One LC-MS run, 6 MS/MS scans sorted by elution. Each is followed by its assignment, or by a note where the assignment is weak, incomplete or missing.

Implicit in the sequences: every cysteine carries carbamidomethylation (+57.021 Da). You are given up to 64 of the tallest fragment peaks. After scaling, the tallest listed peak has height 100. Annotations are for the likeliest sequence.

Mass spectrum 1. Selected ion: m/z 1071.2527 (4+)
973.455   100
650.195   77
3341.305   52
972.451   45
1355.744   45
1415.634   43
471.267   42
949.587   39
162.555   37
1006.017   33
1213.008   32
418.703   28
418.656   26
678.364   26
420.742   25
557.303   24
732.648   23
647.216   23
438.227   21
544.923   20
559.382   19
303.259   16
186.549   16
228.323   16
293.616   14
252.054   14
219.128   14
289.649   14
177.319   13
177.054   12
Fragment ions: {"y(4)+": 471.267, "y(26)++": 1415.634, "b(9)+": 949.587, "b(12)+ +YNE": 1355.744, "b(12)++": 678.364, "y(18)-H3PO4++": 972.451}
Best hit: RPTPATLVIYNEPSASGDDKQTTSNQTEAQSDQLS(+79.97)PAQR - 55% or none of these - 45%

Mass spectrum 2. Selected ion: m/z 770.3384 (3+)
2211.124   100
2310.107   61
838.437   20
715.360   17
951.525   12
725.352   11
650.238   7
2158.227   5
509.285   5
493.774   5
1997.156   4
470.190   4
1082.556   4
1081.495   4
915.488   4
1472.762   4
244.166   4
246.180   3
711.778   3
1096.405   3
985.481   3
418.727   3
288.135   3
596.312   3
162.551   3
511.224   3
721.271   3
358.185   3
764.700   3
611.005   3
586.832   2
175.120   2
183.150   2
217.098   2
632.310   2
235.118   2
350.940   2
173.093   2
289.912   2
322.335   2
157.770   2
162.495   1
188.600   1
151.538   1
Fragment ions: {"y(5)+": 509.285, "y(6)+ +S": 596.312, "y(7)+ +E": 725.352, "y(8)+ +L": 838.437, "y(9)+ +L": 951.525, "y(10)+ +M": 1082.556, "b(10)+": 1096.405, "b(2)-H2O+": 217.098, "b(3)-H2O+": 288.135}
Best hit: FSACTADNNDMMLLESPAGHK - 90%
Calculated monoisotopic mass: 2307.9922 Da | Share of listed intensity explained: 19%

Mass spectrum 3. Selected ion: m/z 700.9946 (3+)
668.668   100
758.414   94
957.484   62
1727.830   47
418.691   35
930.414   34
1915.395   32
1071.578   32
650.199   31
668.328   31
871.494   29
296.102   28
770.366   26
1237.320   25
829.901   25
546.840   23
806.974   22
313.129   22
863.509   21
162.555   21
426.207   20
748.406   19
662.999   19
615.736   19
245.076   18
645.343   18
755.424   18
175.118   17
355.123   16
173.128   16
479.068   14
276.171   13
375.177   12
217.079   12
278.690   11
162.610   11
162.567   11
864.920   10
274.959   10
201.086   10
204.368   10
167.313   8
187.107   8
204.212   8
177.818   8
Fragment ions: {"y(1)+ +R": 175.118, "y(5)+": 645.343, "y(6)+ +L": 758.414, "y(7)+ +I": 871.494, "y(14)++": 829.901, "b(2)+ +KF": 276.171, "b(10)++": 615.736, "y(15)-H3PO4+": 1727.830, "prec-H3PO4+++": 668.328}
Best hit: KFS(+79.97)AACNFSHILVNQER - 65% or KFSAACNFS(+79.97)HILVNQER - 25%

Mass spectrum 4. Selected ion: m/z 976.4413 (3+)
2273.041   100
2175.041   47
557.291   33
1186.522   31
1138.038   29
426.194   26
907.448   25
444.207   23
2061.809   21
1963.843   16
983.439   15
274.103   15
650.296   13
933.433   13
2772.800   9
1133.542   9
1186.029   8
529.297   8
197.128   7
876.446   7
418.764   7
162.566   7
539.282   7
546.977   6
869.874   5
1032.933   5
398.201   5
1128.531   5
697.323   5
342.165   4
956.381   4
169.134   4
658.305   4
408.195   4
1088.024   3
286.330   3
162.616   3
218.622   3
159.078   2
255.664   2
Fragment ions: {"y(8)+": 907.448, "y(10)+ +PE": 1133.542, "y(17)+": 2061.809, "b(2)+ +TG": 159.078, "b(3)+ +D": 274.103, "b(5)+ +LG": 444.207, "b(6)+ +I": 557.291, "y(17)-H3PO4+": 1963.843, "y(20)-H3PO4+": 2273.041, "b(5)-H2O+": 426.194, "b(6)-H2O+": 539.282, "a(6)+": 529.297, "int. PV-CO": 169.134, "int. PV": 197.128}
Best hit: TGDLGIPVIPEDRS(+79.97)PS(+79.97)PEPIYNSEGK - 90%
Calculated monoisotopic mass: 2926.3039 Da | Share of listed intensity explained: 55%

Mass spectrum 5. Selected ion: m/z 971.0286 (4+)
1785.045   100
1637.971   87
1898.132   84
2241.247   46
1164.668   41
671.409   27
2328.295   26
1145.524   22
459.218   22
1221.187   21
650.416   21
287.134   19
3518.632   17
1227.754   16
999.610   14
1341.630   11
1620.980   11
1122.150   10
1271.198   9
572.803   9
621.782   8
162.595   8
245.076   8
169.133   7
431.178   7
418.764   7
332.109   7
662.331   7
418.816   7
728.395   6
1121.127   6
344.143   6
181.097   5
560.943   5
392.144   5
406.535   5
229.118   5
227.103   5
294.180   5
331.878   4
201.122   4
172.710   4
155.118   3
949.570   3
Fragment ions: {"y(6)+": 671.409, "y(11)+": 1227.754, "y(15)+": 1637.971, "y(16)+ +F": 1785.045, "y(17)+ +I": 1898.132, "y(17)++": 949.570, "y(20)+ +DEV": 2241.247, "y(20)++": 1121.127, "y(21)+ +S": 2328.295, "y(21)++": 1164.668, "y(22)++ +L": 1221.187, "b(10)+": 1145.524, "b(11)++ +P": 621.782, "b(12)+ +V": 1341.630, "y(15)-NH3+": 1620.980, "b(11)-H3PO4++": 572.803, "b(12)-H2O++": 662.331, "int. LS": 201.122, "int. EP": 227.103, "int. EV": 229.118, "int. DE": 245.076, "int. SDE": 332.109, "int. VDE": 344.143, "int. SDEV": 431.178}
Best hit: KAPLQS(+79.97)PVDEPVVLSDEVIFPLTVSLDKLPVNTLK - 90%
Calculated monoisotopic mass: 3880.0890 Da | Share of listed intensity explained: 76%

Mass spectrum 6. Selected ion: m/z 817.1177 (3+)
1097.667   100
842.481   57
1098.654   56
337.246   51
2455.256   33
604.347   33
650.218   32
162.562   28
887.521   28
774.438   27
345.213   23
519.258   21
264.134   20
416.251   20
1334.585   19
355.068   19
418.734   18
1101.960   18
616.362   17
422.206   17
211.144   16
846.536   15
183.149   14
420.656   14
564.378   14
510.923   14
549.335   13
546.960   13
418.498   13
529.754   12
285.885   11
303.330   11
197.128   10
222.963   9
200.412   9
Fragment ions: {"y(3)+ +PTK": 345.213, "y(4)+ +A": 416.251, "y(6)+ +SI": 616.362, "y(8)+ +SA": 774.438, "y(9)+ +L": 887.521, "y(11)+ +PL": 1097.667, "y(11)++": 549.335, "b(4)-H3PO4+": 422.206, "b(5)-H3PO4+": 519.258, "b(8)-H3PO4+": 842.481, "a(2)+": 197.128, "int. PL-CO": 183.149, "int. PL": 211.144}
Best hit: (-17.03)-QLQS(+79.97)PLPLPTTLPLLSASIAPTK - 80% or none of these - 20%

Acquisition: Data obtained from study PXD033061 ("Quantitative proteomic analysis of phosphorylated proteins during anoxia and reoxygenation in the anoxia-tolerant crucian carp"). Source species: Carassius carassius. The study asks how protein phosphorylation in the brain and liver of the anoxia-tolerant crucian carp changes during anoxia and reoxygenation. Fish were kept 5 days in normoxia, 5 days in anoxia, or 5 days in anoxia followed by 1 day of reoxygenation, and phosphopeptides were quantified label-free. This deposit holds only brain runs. The sample: material: brain; extract: phosphopeptides (TiO2 enrichment). Peptides were produced with trypsin as the protease. Instrument: Q Exactive.